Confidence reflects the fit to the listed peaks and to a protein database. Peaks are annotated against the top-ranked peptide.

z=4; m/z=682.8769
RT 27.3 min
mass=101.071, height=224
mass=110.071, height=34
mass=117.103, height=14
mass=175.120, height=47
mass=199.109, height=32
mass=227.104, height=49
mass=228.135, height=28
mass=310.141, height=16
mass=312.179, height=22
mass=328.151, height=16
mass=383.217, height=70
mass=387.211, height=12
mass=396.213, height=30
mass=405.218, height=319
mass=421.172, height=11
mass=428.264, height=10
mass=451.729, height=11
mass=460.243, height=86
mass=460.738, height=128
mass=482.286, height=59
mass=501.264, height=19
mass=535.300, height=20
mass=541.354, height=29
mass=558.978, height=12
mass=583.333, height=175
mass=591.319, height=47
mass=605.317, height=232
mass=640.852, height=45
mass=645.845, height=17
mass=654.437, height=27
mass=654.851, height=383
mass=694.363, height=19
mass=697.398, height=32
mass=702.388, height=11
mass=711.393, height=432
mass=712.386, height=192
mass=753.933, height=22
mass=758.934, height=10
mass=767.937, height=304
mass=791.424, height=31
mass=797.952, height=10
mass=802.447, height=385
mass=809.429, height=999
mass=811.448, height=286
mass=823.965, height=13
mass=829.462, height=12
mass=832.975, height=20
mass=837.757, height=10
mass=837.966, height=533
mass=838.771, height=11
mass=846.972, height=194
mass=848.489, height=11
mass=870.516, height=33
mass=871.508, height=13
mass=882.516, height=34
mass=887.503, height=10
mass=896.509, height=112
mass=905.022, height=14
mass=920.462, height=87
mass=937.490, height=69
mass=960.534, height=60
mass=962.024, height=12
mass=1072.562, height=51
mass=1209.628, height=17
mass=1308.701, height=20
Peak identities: 101.071 imm. Q, 110.071 imm. H, 175.120 y1, 199.109 internal PE-CO, 227.104 internal PE, 228.135 internal VQ, 310.141 internal PET-H2O, 312.179 y2, 328.151 internal PET, 383.217 y3, 396.213 y7-H2O^2, 405.218 y7^2, 428.264 b4, 460.243 y8-H2O^2, 460.738 y8-NH3^2, 482.286 y4, 583.333 y5, 591.319 y16^3, 605.317 b11^2, 645.845 b12-H2O^2, 654.437 b6, 654.851 b12^2, 694.363 y6-H2O, 702.388 b13-H2O^2, 711.393 b13^2, 758.934 b14-H2O^2, 767.937 b14^2, 791.424 y7-H2O, 802.447 b15-H2O^2, 809.429 y7, 811.448 b15^2, 837.966 b16-H2O^2, 846.972 b16^2, 870.516 b8, 887.503 b17-H2O^2, 896.509 b17^2, 920.462 y8-NH3, 937.490 y8, 960.534 b18^2, 1072.562 b10, 1209.628 b11, 1308.701 b12
Proposed sequence: TRAVIITDSDHVILSAVQPETVAHR [99%]
Modified residues: none
Chemical formula: C118H198N36O38
Calculated mass: 2727.4668 Da
Mass error: +4.3 ppm
Matched intensity: 91%
Backbone bonds with an ion: 18 of 24
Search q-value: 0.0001
Residues whose order the peaks leave open: T1-V4, T7-D8, P19-E20

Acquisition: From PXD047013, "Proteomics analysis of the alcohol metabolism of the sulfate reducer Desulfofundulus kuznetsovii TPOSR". The origin of the sample is Desulfofundulus sp. TPOSR. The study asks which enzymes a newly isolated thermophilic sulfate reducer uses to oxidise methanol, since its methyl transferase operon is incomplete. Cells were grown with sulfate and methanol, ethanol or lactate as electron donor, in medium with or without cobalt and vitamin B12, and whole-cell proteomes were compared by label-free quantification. Recorded for this sample: strain: TPOSR (DSM 110707); genome: GCF_011393055.1; material: cells; treatment: lactate (20 mM) as electron donor; time: mid-exponential phase. Protease used: trypsin. Instrument: Orbitrap Exploris 480, HCD.